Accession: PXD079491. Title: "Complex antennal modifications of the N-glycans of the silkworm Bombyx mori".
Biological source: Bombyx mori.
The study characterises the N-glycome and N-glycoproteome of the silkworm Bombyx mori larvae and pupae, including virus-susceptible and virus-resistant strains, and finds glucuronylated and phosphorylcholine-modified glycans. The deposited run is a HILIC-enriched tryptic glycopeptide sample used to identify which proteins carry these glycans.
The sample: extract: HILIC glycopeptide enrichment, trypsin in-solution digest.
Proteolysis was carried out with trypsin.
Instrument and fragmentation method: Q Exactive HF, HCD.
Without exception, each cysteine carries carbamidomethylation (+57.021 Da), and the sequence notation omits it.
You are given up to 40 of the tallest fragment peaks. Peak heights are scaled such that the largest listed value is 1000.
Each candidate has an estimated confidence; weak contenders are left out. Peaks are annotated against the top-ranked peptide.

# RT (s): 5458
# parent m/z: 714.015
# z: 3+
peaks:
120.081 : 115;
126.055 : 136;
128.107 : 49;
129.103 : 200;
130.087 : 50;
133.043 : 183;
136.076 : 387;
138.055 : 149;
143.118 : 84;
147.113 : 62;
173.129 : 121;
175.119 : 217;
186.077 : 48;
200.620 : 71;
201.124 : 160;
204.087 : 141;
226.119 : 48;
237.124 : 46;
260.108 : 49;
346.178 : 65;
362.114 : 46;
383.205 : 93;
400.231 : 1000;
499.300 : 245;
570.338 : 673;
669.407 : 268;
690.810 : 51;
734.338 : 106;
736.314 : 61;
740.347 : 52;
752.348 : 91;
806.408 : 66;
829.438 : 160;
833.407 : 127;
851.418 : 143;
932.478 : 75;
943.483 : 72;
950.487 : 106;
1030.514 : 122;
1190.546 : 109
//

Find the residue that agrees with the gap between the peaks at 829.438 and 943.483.
Spacing 114.045 -> asparagine (N), residue mass 114.043.

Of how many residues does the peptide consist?
Number of residues: 19.

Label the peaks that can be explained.
y1 +R (175.119), y3 +PQ (400.231), y3(2+) (200.620), y4 +V (499.300), y5 +A (570.338), y6 +V (669.407), y7 +C (829.438), y8 +N (943.483), y9 +S (1030.514), y10 +C (1190.546), b2 +VT (201.124), b7 (752.348), b8 +V (851.418), b9 +V (950.487), y3-NH3 (383.205), b3-H2O (346.178), b7-H2O (734.338), b8-H2O (833.407), b9-H2O (932.478), a2 (173.129), internal-PQ (226.119), internal-VC (260.108), internal-CSN (362.114), imm. C(cam) (133.043), imm. Y (136.076)

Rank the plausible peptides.
1. VTYTGTEVVCSNCVAVPQR 99%

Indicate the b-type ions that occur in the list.
b2, b7, b8 and b9.